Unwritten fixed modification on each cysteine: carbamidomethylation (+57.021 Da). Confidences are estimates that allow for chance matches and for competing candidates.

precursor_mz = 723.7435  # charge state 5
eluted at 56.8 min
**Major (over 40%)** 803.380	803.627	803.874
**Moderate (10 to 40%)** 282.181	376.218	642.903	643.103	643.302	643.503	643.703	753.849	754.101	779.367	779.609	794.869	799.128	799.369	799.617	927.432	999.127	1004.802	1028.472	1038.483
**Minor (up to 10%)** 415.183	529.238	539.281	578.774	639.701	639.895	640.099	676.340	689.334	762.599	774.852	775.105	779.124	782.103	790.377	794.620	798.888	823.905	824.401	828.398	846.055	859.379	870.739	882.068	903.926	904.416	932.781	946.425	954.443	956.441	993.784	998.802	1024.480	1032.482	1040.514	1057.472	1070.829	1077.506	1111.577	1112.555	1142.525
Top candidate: unidentified
Precursor neutral mass: 3613.681 Da

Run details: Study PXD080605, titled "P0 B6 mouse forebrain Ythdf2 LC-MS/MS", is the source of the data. Derived from Mus musculus. Protease for the digest: trypsin. Run on Q Exactive Plus, fragmented with HCD.